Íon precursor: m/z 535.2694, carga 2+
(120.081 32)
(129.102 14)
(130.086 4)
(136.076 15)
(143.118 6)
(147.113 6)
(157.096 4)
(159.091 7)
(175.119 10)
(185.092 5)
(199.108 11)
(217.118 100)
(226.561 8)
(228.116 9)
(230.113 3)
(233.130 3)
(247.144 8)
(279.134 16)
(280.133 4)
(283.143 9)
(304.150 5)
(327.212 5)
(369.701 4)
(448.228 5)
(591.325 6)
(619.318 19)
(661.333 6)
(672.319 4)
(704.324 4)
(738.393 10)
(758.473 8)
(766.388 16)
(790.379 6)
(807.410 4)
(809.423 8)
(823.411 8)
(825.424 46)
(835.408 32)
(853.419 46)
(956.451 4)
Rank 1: IGRYEFSPT, high, 99%
Modified residues: none; Monoisotopic mass: 1068.5240 Da; Backbone bonds with an ion: 5 of 8; Protein match: Desulfoferrodoxin ferrous iron-binding domain protein (Ferpe_0521, H9UAW6); Residues: 70-78; Species: Fervidobacterium pennivorans; Observed mass: 1068.524 Da; Residues whose order the peaks leave open: G2-R3, Y4-E5, P8-T9
Explained peaks:
(120.081 32) (imm F)
(129.102 14) (?)
(130.086 4) (?)
(136.076 15) (imm Y)
(143.118 6) (a2)
(147.113 6) (?)
(157.096 4) (int. SP-CO)
(159.091 7) (?)
(175.119 10) (?)
(185.092 5) (int. SP)
(199.108 11) (y2-H2O)
(217.118 100) (y2)
(226.561 8) (?)
(228.116 9) (?)
(230.113 3) (?)
(233.130 3) (?)
(247.144 8) (?)
(279.134 16) (?)
(280.133 4) (?)
(283.143 9) (?)
(304.150 5) (y3)
(327.212 5) (b3)
(369.701 4) (?)
(448.228 5) (?)
(591.325 6) (a5)
(619.318 19) (b5)
(661.333 6) (?)
(672.319 4) (?)
(704.324 4) (?)
(738.393 10) (a6)
(758.473 8) (?)
(766.388 16) (b6)
(790.379 6) (?)
(807.410 4) (?)
(809.423 8) (?)
(823.411 8) (?)
(825.424 46) (a7)
(835.408 32) (b7-H2O)
(853.419 46) (b7)
(956.451 4) (y8)

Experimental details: Sample species: Fervidobacterium pennivorans DSM 9078. Conditions of this sample: strain: DSM 9078; genome: CP003260. The proteins underwent trypsin digestion. The mass spectrometer was Orbitrap Exploris 480.